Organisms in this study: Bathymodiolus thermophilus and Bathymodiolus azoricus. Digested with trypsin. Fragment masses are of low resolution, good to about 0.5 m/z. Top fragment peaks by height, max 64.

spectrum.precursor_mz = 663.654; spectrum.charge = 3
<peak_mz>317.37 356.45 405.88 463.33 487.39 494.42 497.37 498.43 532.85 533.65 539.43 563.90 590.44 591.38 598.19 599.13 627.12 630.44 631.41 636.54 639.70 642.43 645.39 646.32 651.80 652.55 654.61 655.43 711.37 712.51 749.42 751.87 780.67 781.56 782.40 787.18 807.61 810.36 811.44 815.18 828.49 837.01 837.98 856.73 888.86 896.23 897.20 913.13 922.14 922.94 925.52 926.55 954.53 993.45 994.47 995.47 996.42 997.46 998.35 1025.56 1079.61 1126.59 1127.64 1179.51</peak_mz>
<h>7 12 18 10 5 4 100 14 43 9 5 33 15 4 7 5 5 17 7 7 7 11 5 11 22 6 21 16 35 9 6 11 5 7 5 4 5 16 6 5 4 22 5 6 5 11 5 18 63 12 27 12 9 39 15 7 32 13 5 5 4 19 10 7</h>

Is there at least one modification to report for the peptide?
Yep: oxidation on M11 and oxidation on M13.

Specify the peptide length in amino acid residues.
Number of residues: 18.

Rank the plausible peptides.
HSMELLVDAPM[+15.9949]DM[+15.9949]GLGIK - 99%

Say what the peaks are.
317.37	y3
487.39	y5
749.42	y7
896.23	y8
993.45	y9
497.37	y9^2
532.85	y10^2
1179.51	y11
590.44	y11^2
598.19	b5
711.37	b6
356.45	b6^2
810.36	b7
405.88	b7^2
925.52	b8
463.33	b8^2
996.42	b9
751.87	b13^2
837.01	b15^2
922.14	b17^2
913.13	b17-H2O^2
712.51	b6 13C
811.44	b7 13C
897.20	y8 13C
994.47	y9 13C
997.46	b9 13C

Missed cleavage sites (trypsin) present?
None.

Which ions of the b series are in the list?
b5, b6, b7, b8, b9, b13, b15 and b17.

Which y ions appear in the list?
y3, y5, y7, y8, y9, y10 and y11.

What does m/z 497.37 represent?
m/z 497.37: y9^2, the last 9 residues (PMDMGLGIK), charge 2+.